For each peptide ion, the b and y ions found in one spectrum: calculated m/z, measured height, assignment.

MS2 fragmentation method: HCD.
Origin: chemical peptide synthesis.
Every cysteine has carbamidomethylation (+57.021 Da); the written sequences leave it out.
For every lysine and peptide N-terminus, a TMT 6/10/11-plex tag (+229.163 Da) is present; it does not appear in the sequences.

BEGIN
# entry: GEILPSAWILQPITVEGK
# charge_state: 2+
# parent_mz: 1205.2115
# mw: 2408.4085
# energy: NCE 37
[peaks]
MZ=642.402|INT=100 = b4
MZ=529.318|INT=89 = b3
MZ=416.234|INT=71 = b2
MZ=972.593|INT=62 = y7
MZ=433.297|INT=43 = y2
MZ=562.340|INT=25 = y3
MZ=897.524|INT=24 = b7
MZ=1083.604|INT=24 = b8
MZ=762.456|INT=23 = y5
MZ=376.276|INT=12 = y1
MZ=661.408|INT=12 = y4
MZ=1196.688|INT=12 = b9
MZ=826.487|INT=11 = b6
MZ=1213.735|INT=11 = y9
MZ=1100.651|INT=8 = y8
MZ=1309.772|INT=7 = b10
MZ=287.192|INT=6 = b1
MZ=1326.819|INT=6 = y10
MZ=1437.830|INT=6 = b11
MZ=739.455|INT=4 = b5
MZ=875.540|INT=2 = y6
MZ=1512.899|INT=2 = y11
MZ=1768.021|INT=2 = y14
END

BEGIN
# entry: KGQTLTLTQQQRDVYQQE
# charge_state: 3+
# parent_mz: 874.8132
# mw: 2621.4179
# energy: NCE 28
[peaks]
MZ=1110.131|INT=100 = b15++
MZ=1174.160|INT=94 = b16++
MZ=1028.599|INT=81 = b14++
MZ=544.347|INT=62 = b6++
MZ=600.889|INT=59 = b7++
MZ=276.119|INT=57 = y2
MZ=493.824|INT=49 = b5++
MZ=651.413|INT=48 = b8++
MZ=979.065|INT=38 = b13++
MZ=715.443|INT=28 = b9++
MZ=779.472|INT=28 = b10++
MZ=404.178|INT=25 = y3
MZ=843.501|INT=25 = b11++
MZ=437.282|INT=16 = b4++
MZ=567.241|INT=16 = y4
MZ=921.552|INT=14 = b12++
MZ=148.060|INT=13 = y1
MZ=386.758|INT=13 = b3++
MZ=937.437|INT=10 = y7
MZ=1065.496|INT=10 = y8
MZ=1193.555|INT=10 = y9
MZ=1200.772|INT=7 = b7
MZ=1422.661|INT=7 = y11
MZ=986.640|INT=6 = b5
MZ=1087.688|INT=6 = b6
MZ=1321.613|INT=6 = y10
MZ=294.218|INT=4 = b1++
END

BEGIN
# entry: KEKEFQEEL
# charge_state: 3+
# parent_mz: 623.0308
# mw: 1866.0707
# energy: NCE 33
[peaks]
MZ=601.889|INT=100 = b4++
MZ=739.453|INT=89 = b6++
MZ=803.974|INT=89 = b7++
MZ=868.495|INT=78 = b8++
MZ=132.102|INT=67 = y1
MZ=675.423|INT=67 = b5++
MZ=358.739|INT=56 = b2++
MZ=294.218|INT=33 = b1++
MZ=537.368|INT=33 = b3++
MZ=261.145|INT=11 = y2
END

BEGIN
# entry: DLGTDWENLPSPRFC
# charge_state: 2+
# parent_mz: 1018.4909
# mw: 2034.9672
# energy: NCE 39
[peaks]
MZ=345.197|INT=100 = b1
MZ=731.377|INT=60 = b5
MZ=763.356|INT=23 = y6
MZ=1305.604|INT=20 = y10
MZ=458.281|INT=19 = b2
MZ=326.117|INT=18 = y2
MZ=579.271|INT=18 = y4
MZ=515.303|INT=16 = b3
MZ=1160.542|INT=14 = b8
MZ=917.457|INT=11 = b6
MZ=990.483|INT=11 = y8
MZ=1046.499|INT=11 = b7
MZ=179.048|INT=10 = y1
MZ=616.350|INT=9 = b4
MZ=876.440|INT=8 = y7
MZ=1691.785|INT=5 = y14
MZ=666.303|INT=3 = y5
MZ=1119.525|INT=3 = y9
MZ=1273.626|INT=3 = b9
MZ=1420.631|INT=3 = y11
MZ=1578.701|INT=3 = y13
MZ=855.936|INT=2 = b13++
MZ=482.218|INT=1 = y3
MZ=1521.679|INT=1 = y12
END

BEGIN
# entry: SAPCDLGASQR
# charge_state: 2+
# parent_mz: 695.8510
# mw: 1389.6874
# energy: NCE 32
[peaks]
MZ=631.352|INT=100 = y6
MZ=388.239|INT=75 = b2
MZ=760.350|INT=75 = b5
MZ=317.202|INT=38 = b1
MZ=175.119|INT=25 = y1
MZ=1003.463|INT=25 = y9
END

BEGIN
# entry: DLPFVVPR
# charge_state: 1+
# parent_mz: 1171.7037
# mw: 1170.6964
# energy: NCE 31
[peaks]
MZ=827.514|INT=100 = y7
MZ=900.539|INT=23 = b6
MZ=801.471|INT=22 = b5
MZ=702.402|INT=9 = b4
MZ=458.281|INT=8 = b2
MZ=714.430|INT=7 = y6
MZ=272.172|INT=5 = y2
MZ=345.197|INT=3 = b1
MZ=470.309|INT=2 = y4
MZ=371.240|INT=1 = y3
MZ=555.334|INT=1 = b3
MZ=997.592|INT=1 = b7
END

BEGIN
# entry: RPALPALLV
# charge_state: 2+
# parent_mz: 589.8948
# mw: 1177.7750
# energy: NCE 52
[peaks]
MZ=382.753|INT=100 = b5++
MZ=344.254|INT=87 = y3
MZ=386.271|INT=60 = b1
MZ=334.226|INT=29 = b4++
MZ=667.445|INT=29 = b4
MZ=418.271|INT=26 = b6++
MZ=554.361|INT=21 = b3
MZ=835.535|INT=20 = b6
MZ=231.170|INT=13 = y2
MZ=764.498|INT=12 = b5
MZ=483.324|INT=10 = b2
MZ=118.086|INT=6 = y1
MZ=512.344|INT=4 = y5
MZ=625.428|INT=3 = y6
MZ=474.813|INT=1 = b7++
MZ=793.518|INT=1 = y8
MZ=948.619|INT=1 = b7
END

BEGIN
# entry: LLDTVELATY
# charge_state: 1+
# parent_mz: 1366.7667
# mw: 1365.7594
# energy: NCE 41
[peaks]
MZ=571.365|INT=100 = b3
MZ=343.254|INT=44 = b1
MZ=672.413|INT=39 = b4
MZ=900.524|INT=22 = b6
MZ=456.338|INT=18 = b2
MZ=771.481|INT=16 = b5
MZ=1013.608|INT=2 = b7
MZ=182.081|INT=1 = y1
END

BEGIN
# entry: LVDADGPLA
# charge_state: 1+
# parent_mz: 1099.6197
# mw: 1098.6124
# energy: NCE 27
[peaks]
MZ=743.414|INT=100 = b5
MZ=557.350|INT=46 = b3
MZ=800.435|INT=24 = b6
MZ=1010.572|INT=21 = b8
MZ=442.323|INT=19 = b2
MZ=628.387|INT=17 = b4
MZ=343.254|INT=12 = b1
MZ=757.373|INT=3 = y8
MZ=897.488|INT=3 = b7
MZ=300.192|INT=2 = y3
MZ=357.213|INT=2 = y4
END

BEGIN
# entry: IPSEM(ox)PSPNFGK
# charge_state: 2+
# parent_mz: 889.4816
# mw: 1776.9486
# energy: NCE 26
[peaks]
MZ=343.254|INT=100 = b1
MZ=718.358|INT=60 = y11++
MZ=1435.709|INT=44 = y11
MZ=975.546|INT=29 = y7
MZ=791.461|INT=17 = y5
MZ=656.382|INT=12 = b4
MZ=803.417|INT=10 = b5
MZ=433.297|INT=8 = y2
MZ=1122.582|INT=6 = y8
MZ=376.276|INT=4 = y1
MZ=580.366|INT=4 = y3
MZ=987.502|INT=4 = b7
MZ=878.493|INT=3 = y6
MZ=440.307|INT=2 = b2
MZ=488.277|INT=2 = y7++
MZ=527.339|INT=2 = b3
MZ=1338.656|INT=2 = y10
MZ=561.794|INT=1 = y8++
MZ=1345.666|INT=1 = b10
END

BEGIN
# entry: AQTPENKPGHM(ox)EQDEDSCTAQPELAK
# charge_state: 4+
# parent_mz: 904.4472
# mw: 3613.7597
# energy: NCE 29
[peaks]
MZ=786.492|INT=100 = y5
MZ=447.313|INT=24 = y2
MZ=614.359|INT=24 = b7++
MZ=560.397|INT=20 = y3
MZ=393.750|INT=17 = y5++
MZ=376.276|INT=16 = y1
MZ=689.440|INT=12 = y4
MZ=761.364|INT=12 = b16+++
MZ=759.925|INT=9 = b10++
MZ=790.374|INT=9 = b17+++
MZ=914.551|INT=8 = y6
MZ=943.766|INT=8 = b21+++
MZ=1415.145|INT=7 = b21++
MZ=843.718|INT=5 = b18+++
MZ=877.400|INT=5 = b19+++
MZ=985.588|INT=5 = y7
MZ=1019.507|INT=5 = b14++
MZ=680.007|INT=4 = b14+++
MZ=691.396|INT=4 = b9++
MZ=723.021|INT=4 = b15+++
MZ=833.443|INT=4 = b11++
MZ=961.993|INT=4 = b13++
MZ=1141.542|INT=4 = b16++
MZ=1227.710|INT=4 = b7
MZ=1351.115|INT=4 = b20++
MZ=870.452|INT=3 = b6
MZ=897.964|INT=3 = b12++
MZ=901.079|INT=3 = b20+++
MZ=1084.028|INT=3 = b15++
MZ=301.207|INT=2 = b1
MZ=429.266|INT=2 = b2
MZ=530.314|INT=2 = b3
MZ=641.665|INT=2 = b13+++
MZ=224.160|INT=1 = y2++
END